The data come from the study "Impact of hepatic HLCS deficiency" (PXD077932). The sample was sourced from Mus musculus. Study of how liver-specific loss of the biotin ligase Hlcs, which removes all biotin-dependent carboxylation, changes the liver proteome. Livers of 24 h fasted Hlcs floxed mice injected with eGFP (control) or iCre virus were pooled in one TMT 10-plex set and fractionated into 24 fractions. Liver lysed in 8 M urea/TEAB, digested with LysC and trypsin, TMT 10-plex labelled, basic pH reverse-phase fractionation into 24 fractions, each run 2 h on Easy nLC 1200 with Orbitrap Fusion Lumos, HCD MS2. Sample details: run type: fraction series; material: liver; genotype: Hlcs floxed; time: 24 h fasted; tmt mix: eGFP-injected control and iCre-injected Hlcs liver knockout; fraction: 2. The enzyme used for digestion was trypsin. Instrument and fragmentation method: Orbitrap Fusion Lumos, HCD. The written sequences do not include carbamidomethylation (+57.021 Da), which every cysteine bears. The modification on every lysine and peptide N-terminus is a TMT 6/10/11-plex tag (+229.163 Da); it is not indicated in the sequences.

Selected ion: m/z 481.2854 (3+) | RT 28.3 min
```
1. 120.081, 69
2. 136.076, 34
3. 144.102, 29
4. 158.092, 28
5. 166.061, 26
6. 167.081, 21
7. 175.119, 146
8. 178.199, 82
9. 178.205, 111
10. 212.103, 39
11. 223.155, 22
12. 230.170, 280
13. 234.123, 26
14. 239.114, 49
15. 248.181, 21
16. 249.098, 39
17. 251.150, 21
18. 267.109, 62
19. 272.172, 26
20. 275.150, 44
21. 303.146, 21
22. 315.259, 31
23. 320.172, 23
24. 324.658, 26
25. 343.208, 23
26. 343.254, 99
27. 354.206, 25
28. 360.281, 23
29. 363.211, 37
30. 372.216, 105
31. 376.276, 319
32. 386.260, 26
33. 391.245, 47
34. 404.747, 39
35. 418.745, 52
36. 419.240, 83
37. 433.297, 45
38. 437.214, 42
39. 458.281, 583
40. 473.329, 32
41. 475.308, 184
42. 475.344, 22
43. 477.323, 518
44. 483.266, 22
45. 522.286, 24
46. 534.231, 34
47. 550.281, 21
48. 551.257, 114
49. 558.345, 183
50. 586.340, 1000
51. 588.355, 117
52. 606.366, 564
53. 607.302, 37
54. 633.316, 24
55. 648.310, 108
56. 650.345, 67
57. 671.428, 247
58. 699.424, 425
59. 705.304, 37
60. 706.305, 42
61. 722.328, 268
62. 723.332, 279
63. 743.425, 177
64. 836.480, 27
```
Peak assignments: y1 at 376.276, y2 at 477.323, y3 at 606.366, y4 at 743.425, y4++ at 372.216, b1 at 343.254, b2 at 458.281, b3 at 586.340, b4 at 699.424, b5 at 836.480, b5++ at 418.745, b6++ at 483.266, y3-H2O at 588.355, y4-H2O++ at 363.211, a1 at 315.259, a3 at 558.345, a4 at 671.428, internal IH-CO at 223.155, internal HE-CO at 239.114, internal HE-H2O at 249.098, internal IH at 251.150, internal HE at 267.109, whole tag at 230.170
Possible identities:
1. LDQIHETK [almost certain]
Mods: only the fixed ones
Chemical formula: C58[13C]8H110N14[15N]2O19
Calculated monoisotopic mass: 1440.8342 Da
Error: +0.1 ppm
Share of listed intensity explained: 67%
Source protein: Rab-like protein 3 (Rabl3, Q9D4V7)
Measured neutral mass: 1440.834 Da